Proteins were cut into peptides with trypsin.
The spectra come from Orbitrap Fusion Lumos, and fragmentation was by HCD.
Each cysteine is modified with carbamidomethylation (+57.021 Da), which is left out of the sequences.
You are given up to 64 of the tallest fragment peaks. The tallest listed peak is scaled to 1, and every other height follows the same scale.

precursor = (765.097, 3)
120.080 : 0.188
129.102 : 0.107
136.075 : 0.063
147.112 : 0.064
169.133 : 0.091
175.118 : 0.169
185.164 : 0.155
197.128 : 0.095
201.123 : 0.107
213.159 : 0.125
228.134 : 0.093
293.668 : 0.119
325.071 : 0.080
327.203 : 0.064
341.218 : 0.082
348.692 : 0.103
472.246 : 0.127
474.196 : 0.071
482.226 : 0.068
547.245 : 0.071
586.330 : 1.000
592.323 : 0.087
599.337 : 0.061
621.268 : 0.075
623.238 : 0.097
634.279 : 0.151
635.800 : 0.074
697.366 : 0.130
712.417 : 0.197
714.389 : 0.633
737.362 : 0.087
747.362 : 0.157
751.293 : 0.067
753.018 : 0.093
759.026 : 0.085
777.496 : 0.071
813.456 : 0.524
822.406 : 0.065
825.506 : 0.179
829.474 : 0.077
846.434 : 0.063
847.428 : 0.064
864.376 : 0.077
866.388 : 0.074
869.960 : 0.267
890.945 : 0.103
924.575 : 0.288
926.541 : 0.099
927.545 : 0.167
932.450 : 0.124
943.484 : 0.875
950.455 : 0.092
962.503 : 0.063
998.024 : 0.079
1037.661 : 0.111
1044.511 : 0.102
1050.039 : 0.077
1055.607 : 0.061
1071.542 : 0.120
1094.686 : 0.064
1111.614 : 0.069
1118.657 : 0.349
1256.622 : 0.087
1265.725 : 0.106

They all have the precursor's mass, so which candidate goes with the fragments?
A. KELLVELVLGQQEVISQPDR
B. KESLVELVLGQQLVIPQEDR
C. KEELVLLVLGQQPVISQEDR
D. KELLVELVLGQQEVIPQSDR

KEELVLLVLGQQPVISQEDR, candidate C. Matches (b and y ions) = 10 for A, 3 for B, 15 for C and 10 for D.

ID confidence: 99%
Ions assigned: 175.118 = y1, 547.245 = y4, 634.279 = y5, 747.362 = y6, 846.434 = y7, 943.484 = y8, 472.246 = y8^2+, 1071.542 = y9, 1256.622 = y11, 599.337 = b5, 712.417 = b6, 825.506 = b7, 924.575 = b8, 1037.661 = b9, 1094.686 = b10